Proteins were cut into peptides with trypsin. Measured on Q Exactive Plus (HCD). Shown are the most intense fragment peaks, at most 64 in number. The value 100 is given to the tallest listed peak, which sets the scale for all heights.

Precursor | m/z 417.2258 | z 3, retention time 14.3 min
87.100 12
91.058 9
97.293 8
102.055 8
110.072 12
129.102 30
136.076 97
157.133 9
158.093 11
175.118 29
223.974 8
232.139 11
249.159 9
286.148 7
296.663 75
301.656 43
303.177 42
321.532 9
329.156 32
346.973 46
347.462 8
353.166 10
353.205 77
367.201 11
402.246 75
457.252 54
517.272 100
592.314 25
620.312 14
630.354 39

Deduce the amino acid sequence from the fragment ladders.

The precursor ion at m/z 417.2258 carries charge 3+, so its neutral mass is 1248.656 Da.

y ladder, starting at 19.018 for water plus a proton, read from the C-terminus:
y1 175.118: +156.100 = R
y2 232.139: +57.021 = G
y3 303.177: +71.038 = A
y4 402.246: +99.069 = V
y5 517.272: +115.026 = D
y6 630.354: +113.082 = L/I
MH+ - last y ion: 619.31 = a gap of unknown composition

b ladder (N-terminus first), start = proton (1.007):
b(n) 329.156: +328.149 = a gap of unknown composition
b(n) 457.252: +128.096 = K
b(n) 620.312: +163.060 = Y

These singly charged ions give only part of the sequence: <328.149>KYLDVAGR. Read L as L or I.

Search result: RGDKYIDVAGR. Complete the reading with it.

- RGD: calculated 328.150, observed 328.149
Total: 1248.657 Da calculated, 1248.656 Da from the precursor.

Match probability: 99%
Explained peaks:
517.27 y5
136.08 imm(Y)
402.25 y4
457.25 b4
301.66 b5-H2O^2
303.18 y3
630.35 y6
329.16 b3
175.12 y1
592.31 a5
620.31 b5
158.09 y1-NH3
367.20 b6^2
232.14 y2
286.15 y3-NH3